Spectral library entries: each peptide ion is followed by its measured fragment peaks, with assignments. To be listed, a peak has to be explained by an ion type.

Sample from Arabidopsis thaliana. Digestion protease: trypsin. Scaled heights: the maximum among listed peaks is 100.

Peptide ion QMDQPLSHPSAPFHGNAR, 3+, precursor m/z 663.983
	157.096 / 3 [int. PS-CO]
	167.081 / 26 [int. PS-H2O]
	175.118 / 7 [y1]
	185.091 / 7 [int. PS]
	225.098 / 7 [int. SH]
	232.111 / 4 [a2]
	235.118 / 3 [int. HP]
	243.079 / 4 [b2-NH3]
	244.092 / 12 [int. DQ]
	357.121 / 5 [b3-H2O]
	358.105 / 13 [b3-NH3]
	375.132 / 9 [b3]
	399.702 / 10 [y7(2+)]
	417.217 / 18 [y4]
	485.178 / 12 [b4-H2O]
	486.164 / 6 [b4-NH3]
	527.262 / 33 [y10(2+)]
	554.277 / 13 [y5]
	586.783 / 6 [y11-H2O(2+)]
	639.306 / 8 [y12(2+)]
	657.974 / 21 [precursor-H2O(3+)]
	701.340 / 11 [y6]
	744.376 / 47 [y14(2+)]
	782.352 / 8 [b7-H2O]
	798.394 / 46 [y7]
	799.893 / 18 [y15-NH3(2+)]
	869.433 / 9 [y8]
	919.413 / 5 [b8-H2O]
	956.458 / 15 [y9]
	1053.519 / 100 [y10]
Chance of being right: 99%

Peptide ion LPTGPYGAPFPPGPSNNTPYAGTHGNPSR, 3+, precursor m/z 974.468
	175.118 / 2 [y1]
	183.148 / 1 [a2]
	211.144 / 2 [b2]
	233.128 / 3 [int. PY-CO]
	245.127 / 2 [y2-NH3]
	252.133 / 4 [int. PPG]
	261.122 / 2 [int. PY]
	318.145 / 1 [int. GPY]
	359.202 / 7 [y3]
	389.178 / 1 [int. PYGA]
	436.219 / 1 [int. PPGPS]
	448.718 / 3 [y9(2+)]
	473.240 / 1 [y4]
	516.245 / 2 [int. PTGPY]
	530.267 / 9 [y5]
	567.251 / 1 [int. PGPSNN]
	578.778 / 21 [y11(2+)]
	667.321 / 7 [y6]
	686.343 / 3 [b7]
	729.389 / 4 [a8]
	739.382 / 2 [b8-H2O]
	757.385 / 26 [b8]
	768.371 / 2 [y7]
	825.388 / 14 [y8]
	835.386 / 6 [y16(2+)]
	896.425 / 10 [y9]
	912.421 / 7 [y18(2+)]
	952.437 / 17 [y19-NH3(2+)]
	960.946 / 100 [y19(2+)]
	968.796 / 20 [precursor-NH3(3+)]
	1001.504 / 61 [b10]
	1059.493 / 7 [y10]
	1083.009 / 18 [y21(2+)]
	1098.559 / 4 [b11]
	1138.510 / 3 [y23-NH3(2+)]
	1156.544 / 81 [y11]
	1257.595 / 8 [y12]
Chance of being right: 99%

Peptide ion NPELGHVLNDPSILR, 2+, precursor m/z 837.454
	175.118 / 7 [y1]
	184.107 / 2 [a2]
	195.075 / 6 [b2-NH3]
	199.107 / 1 [int. PE-CO]
	212.102 / 13 [b2]
	227.102 / 3 [int. PE]
	237.134 / 2 [int. HV]
	271.174 / 2 [y2-NH3]
	288.202 / 2 [y2]
	294.155 / 2 [int. GHV]
	308.171 / 2 [int. LGH]
	323.133 / 4 [b3-H2O]
	324.114 / 8 [b3-NH3]
	340.185 / 2 [int. PEL]
	341.144 / 16 [b3]
	407.238 / 2 [int. LGHV]
	437.203 / 4 [b4-NH3]
	454.230 / 4 [b4]
	494.225 / 5 [b5-NH3]
	511.247 / 3 [b5]
	534.268 / 2 [int. PELGH]
	567.354 / 3 [y5-H2O]
	568.347 / 2 [y5-NH3]
	582.329 / 7 [y10(2+)]
	585.370 / 100 [y5]
	610.838 / 2 [y11(2+)]
	620.312 / 6 [a6]
	631.281 / 2 [b6-NH3]
	633.334 / 2 [int. PELGHV]
	648.308 / 13 [b6]
	667.382 / 6 [y12(2+)]
	700.395 / 4 [y6]
	719.380 / 4 [a7]
	722.895 / 3 [y13-H2O(2+)]
	730.356 / 2 [b7-NH3]
	731.900 / 4 [y13(2+)]
	747.375 / 14 [b7]
	780.427 / 15 [y14(2+)]
	814.438 / 11 [y7]
	828.939 / 21 [precursor-NH3(2+)]
	860.458 / 5 [b8]
	927.523 / 31 [y8]
	1026.592 / 24 [y9]
	1072.509 / 5 [b10-NH3]
	1089.526 / 24 [b10]
	1163.647 / 17 [y10]
	1220.670 / 42 [y11]
	1333.754 / 20 [y12]
	1462.790 / 5 [y13]
Chance of being right: 99%

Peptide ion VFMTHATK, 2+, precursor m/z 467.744
	147.112 / 10 [y1]
	209.103 / 10 [int. HA]
	219.149 / 74 [a2]
	247.143 / 13 [b2]
	310.149 / 9 [int. THA]
	319.195 / 8 [y3]
	370.156 / 11 [int. MTH]
	441.191 / 27 [int. MTHA]
	456.253 / 10 [y4]
	557.304 / 36 [y5]
	688.339 / 100 [y6]
	835.413 / 63 [y7]
Chance of being right: 99%

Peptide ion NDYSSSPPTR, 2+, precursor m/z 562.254
	158.092 / 2 [y1-NH3]
	175.118 / 3 [y1]
	202.082 / 13 [a2]
	213.050 / 2 [b2-NH3]
	223.108 / 1 [int. YS-CO]
	230.077 / 29 [b2]
	251.102 / 7 [int. YS]
	373.215 / 7 [y3]
	376.114 / 4 [b3-NH3]
	393.139 / 17 [b3]
	453.244 / 14 [y4-NH3]
	463.145 / 3 [b4-NH3]
	470.268 / 44 [y4]
	557.302 / 23 [y5]
	644.334 / 46 [y6]
	713.348 / 3 [y7-H2O]
	731.367 / 100 [y7]
	876.423 / 4 [y8-H2O]
	894.427 / 51 [y8]
Chance of being right: 99%